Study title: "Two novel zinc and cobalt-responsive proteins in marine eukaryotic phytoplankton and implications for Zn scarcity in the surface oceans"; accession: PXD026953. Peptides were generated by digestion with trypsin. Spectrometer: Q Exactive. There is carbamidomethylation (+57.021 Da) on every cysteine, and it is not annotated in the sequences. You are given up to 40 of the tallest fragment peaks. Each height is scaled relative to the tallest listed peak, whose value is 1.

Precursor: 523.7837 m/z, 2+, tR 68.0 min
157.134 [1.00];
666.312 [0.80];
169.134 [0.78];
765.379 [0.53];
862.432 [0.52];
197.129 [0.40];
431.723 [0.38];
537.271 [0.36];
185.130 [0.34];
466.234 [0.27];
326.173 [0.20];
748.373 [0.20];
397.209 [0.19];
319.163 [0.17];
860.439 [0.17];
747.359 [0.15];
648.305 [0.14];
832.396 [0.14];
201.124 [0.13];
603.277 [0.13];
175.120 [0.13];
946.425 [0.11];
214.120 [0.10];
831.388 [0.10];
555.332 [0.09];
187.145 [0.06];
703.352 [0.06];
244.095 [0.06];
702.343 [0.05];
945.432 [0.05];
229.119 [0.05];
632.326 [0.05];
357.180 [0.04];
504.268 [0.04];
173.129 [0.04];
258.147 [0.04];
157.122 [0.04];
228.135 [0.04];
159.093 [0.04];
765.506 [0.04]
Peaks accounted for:
319.163 y3+ +GDK
466.234 y4+ +F
537.271 y5+ +A
666.312 y6+ +E
765.379 y7+ +V
862.432 y8+ +P
431.723 y8++
185.130 b2+ +AL
648.305 y6-H2O+
157.134 a2+
169.134 int PV-CO
197.129 int PV
201.124 int VE-CO
229.119 int VE
326.173 int PVE
397.209 int PVEA
Peptide: ALPVEAFGDK
Confidence: probable
Not ruled out: nothing close
Modifications: none
Molecular formula: C48H75N11O15
Share of listed intensity explained: 76%
Cleavages seen: 6 of 9
From protein: WSC domain-containing protein (THAPSDRAFT_21592, B8BWS1)
Location: 59-68
Order not fixed by the main ion series: A1-L2, G8-K10